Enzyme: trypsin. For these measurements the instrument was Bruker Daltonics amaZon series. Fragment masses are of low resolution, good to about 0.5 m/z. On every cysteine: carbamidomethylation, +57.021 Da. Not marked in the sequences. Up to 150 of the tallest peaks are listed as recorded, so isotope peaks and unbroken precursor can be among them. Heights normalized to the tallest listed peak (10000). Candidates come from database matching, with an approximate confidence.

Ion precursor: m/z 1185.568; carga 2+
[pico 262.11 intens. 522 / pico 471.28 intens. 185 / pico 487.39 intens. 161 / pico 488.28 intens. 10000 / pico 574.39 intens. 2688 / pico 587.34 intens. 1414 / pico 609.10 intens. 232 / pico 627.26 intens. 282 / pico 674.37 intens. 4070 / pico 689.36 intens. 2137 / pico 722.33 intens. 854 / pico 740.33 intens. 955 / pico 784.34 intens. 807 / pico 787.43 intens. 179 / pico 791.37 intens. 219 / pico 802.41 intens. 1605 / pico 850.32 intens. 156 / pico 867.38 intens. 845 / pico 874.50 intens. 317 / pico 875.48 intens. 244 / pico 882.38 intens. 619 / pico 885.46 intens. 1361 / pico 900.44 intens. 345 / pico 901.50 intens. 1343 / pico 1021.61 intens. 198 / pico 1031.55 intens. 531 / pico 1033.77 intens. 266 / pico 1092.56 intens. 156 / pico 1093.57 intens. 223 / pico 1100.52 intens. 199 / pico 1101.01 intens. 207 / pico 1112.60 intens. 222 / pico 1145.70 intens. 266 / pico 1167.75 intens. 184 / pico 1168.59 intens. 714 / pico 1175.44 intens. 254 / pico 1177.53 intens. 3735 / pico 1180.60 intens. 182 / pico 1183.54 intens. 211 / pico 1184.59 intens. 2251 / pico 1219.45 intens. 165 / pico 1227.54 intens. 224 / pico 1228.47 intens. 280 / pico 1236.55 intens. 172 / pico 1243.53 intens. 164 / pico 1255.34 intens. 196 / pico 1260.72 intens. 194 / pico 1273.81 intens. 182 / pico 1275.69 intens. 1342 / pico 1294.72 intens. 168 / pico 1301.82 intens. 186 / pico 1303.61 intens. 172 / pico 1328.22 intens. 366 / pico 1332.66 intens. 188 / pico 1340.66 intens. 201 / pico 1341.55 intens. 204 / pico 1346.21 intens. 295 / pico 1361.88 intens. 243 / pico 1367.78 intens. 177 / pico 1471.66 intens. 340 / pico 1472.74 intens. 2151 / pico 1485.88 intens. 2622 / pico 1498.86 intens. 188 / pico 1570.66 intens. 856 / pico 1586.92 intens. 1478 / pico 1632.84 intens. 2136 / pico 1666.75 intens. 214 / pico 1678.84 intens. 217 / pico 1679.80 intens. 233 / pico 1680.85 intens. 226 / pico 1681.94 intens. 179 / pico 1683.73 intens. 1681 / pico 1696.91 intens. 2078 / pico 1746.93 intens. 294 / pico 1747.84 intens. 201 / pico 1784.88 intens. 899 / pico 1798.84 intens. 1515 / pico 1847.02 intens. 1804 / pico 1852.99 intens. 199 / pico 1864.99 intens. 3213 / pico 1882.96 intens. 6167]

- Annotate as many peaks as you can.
  y2 +SR at 262.11; y4 +PE at 488.28; y5 +V at 587.34; y6 +S at 674.37; y7 +L at 787.43; y8 +S at 874.50; y12 at 1275.69; y14 +PL at 1485.88; y15 +T at 1586.92; b7 at 784.34; b8 +T at 885.46; b12 at 1294.72; b16 at 1696.91; b18 +SV at 1882.96; b8-H2O at 867.38; b16-H2O at 1678.84; b18-H2O at 1864.99; p-NH3++ at 1177.53

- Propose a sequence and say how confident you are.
  #1 ADYYGTLTPLAQMASLSVPESR	very high

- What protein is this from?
  Ribosome-recycling factor (frr, S7VA82), residues 42 to 63.

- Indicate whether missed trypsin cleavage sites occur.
  Zero.

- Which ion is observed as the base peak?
  You are looking at y4 at m/z 488.28, which corresponds to the last 4 residues (PESR), charge 1+.